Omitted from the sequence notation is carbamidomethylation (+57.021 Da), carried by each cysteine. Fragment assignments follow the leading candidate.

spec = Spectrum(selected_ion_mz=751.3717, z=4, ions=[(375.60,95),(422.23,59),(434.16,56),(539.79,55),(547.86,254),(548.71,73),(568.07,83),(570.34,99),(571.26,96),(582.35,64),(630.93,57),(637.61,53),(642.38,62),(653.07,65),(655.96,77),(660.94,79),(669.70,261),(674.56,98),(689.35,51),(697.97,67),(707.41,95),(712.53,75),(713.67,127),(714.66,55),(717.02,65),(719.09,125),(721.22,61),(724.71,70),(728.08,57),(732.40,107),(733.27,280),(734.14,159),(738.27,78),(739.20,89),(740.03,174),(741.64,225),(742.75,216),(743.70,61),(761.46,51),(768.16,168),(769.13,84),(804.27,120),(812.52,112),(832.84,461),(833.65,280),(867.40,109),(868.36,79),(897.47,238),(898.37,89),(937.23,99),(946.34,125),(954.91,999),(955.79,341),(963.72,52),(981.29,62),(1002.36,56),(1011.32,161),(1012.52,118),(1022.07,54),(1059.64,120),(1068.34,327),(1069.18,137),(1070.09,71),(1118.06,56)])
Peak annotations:
y7^2: 422.23
y13^2: 804.27
y14^2: 832.84
y15^2: 897.47
y16^2: 954.91
y17^2: 1011.32
y18^2: 1068.34
y19^2: 1118.06
y21^3: 812.52
b5: 568.07
b7: 768.16
b8: 867.40
b8^2: 434.16
b10^2: 547.86
b12^2: 669.70
b7 iso1: 769.13
Top hit: KDPQVTVVNLDEGNEYQTEKPDQEVK
How sure: 0.90
Other candidates: n/a
Modifications: none; Formula: C128H204N34O49; Precursor error: +2.0 ppm; Species: Ceratopteris richardii; Residues the ladder does not order: K1-V5, T6-V7, N14-E19, K20-K26

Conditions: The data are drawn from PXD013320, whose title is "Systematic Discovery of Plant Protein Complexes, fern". Organism: Ceratopteris richardii. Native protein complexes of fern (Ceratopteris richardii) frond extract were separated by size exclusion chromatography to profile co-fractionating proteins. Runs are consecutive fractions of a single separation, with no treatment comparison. The sample: run type: fraction series; material: frond extract; extract: native extract, size exclusion chromatography. Proteolysis was carried out with trypsin. The measurements were made on Orbitrap Fusion. Fragments were measured at unit resolution, so match them within 0.5 m/z.